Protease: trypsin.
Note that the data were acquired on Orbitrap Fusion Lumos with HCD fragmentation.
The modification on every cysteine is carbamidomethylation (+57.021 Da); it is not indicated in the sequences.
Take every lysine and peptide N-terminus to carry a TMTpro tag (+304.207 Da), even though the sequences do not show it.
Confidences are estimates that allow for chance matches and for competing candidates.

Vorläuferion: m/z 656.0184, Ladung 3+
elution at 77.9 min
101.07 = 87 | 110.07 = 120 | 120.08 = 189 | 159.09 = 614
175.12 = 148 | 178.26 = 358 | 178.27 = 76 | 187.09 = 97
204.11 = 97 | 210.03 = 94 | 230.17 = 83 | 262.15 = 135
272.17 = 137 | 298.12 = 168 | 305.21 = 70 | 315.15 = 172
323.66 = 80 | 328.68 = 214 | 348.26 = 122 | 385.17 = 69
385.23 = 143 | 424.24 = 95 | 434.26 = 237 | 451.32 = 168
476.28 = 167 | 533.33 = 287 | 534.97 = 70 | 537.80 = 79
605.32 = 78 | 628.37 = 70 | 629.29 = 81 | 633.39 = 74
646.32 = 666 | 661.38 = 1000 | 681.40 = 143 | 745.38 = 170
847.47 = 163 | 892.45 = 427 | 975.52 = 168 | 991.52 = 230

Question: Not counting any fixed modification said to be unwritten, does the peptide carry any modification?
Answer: No, none to report.

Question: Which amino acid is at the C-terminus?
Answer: Arginine, R.

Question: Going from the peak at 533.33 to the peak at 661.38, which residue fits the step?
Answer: The gap comes to 128.05. The residue that fits is glutamine (Q), residue mass 128.06.

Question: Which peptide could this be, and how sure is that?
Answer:
1. EVQWQVFVPSAESR	99%

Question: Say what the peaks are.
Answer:
175.12 → y1
262.15 → y2
646.32 → y6
323.66 → y6 2+
745.38 → y7
892.45 → y8
991.52 → y9
434.26 → b1
533.33 → b2
661.38 → b3
847.47 → b4
975.52 → b5
629.29 → y6-NH3
315.15 → y6-NH3 2+
633.39 → a3
385.17 → internal PSAE
101.07 → immonium Q
120.08 → immonium F
159.09 → immonium W
305.21 → cleaved tag

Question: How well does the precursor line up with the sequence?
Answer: A theoretical m/z of 656.0166 puts the error at +2.7 ppm.

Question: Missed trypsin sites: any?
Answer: No.

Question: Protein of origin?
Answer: Nischarin (Nisch, Q80TM9), residues 1555 to 1568.